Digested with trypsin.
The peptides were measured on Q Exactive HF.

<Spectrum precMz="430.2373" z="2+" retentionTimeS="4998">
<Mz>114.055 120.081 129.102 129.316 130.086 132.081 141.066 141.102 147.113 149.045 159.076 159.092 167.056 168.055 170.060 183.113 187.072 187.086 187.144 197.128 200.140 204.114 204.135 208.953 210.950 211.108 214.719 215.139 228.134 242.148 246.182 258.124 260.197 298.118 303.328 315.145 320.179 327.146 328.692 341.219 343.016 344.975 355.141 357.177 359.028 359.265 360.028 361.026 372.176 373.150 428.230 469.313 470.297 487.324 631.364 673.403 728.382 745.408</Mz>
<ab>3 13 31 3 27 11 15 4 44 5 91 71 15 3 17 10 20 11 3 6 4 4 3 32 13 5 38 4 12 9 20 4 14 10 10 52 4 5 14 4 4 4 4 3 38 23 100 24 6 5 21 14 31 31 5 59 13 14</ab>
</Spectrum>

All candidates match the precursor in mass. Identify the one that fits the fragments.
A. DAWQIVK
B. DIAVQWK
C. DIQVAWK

A, namely DAWQIVK. The number of matched b and y ions is 7 for A, 2 for B and 3 for C.

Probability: 98%
Fragment annotation: 129.102 y1-H2O | 130.086 y1-NH3 | 147.113 y1 | 159.076 a2 | 159.092 imm W | 187.072 b2 | 242.148 internal QI | 246.182 y2 | 258.124 internal AW | 315.145 internal WQ | 328.692 y5-NH3++ | 341.219 internal QIV | 355.141 b3-H2O | 359.265 y3 | 373.150 b3 | 428.230 internal WQI | 469.313 y4-H2O | 470.297 y4-NH3 | 487.324 y4 | 673.403 y5